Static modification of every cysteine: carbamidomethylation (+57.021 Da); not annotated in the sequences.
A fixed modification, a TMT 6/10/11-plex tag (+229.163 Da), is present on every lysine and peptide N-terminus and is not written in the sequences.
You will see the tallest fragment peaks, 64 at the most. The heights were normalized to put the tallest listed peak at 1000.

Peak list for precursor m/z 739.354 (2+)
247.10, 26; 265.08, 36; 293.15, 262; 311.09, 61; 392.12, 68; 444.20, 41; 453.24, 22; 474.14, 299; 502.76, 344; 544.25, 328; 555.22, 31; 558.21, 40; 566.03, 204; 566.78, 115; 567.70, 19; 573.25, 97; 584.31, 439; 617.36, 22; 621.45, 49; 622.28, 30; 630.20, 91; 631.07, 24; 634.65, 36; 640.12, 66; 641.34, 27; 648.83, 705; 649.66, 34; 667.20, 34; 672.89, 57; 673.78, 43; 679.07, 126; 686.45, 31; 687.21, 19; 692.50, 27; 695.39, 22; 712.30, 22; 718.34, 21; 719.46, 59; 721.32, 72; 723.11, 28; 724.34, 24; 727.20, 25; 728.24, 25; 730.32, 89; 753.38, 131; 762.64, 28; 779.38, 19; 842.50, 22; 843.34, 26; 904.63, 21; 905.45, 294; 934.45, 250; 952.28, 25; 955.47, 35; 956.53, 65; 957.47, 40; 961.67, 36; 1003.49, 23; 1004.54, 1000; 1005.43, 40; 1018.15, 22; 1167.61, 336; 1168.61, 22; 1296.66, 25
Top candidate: DAGAPTYVYEY [0.99]
Molecular formula: C66[13C]4H97N12[15N]O22 | Monoisotopic mass: 1476.6976 Da | Intensity explained: 47% | Cleavages seen: 6 of 10 | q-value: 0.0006 | Residues whose order the peaks leave open: D1-A4, T6-Y7
Explained peaks: 293.15: y2-H2O+, 311.09: y2+, 474.14: y3+, 544.25: b4+, 555.22: y4-H2O+, 573.25: y4+, 641.34: b5+, 718.34: y5-H2O+, 730.32: prec-H2O++, 905.45: b7+, 934.45: y7+, 1004.54: b8+, 1167.61: b9+, 1168.61: b9+ iso1, 1296.66: b10+

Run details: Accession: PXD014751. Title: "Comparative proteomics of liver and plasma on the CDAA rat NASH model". Organism: Rattus norvegicus. Conditions of this sample: strain: Han Wistar (RjHan:WI); time: 12 weeks on diet; diet: CDAA and CSAA animals mixed in one TMT plex. Protein cleavage by trypsin. Which instrument and fragmentation? Orbitrap Fusion Lumos and CID. Fragment m/z values are accurate only to about 0.5.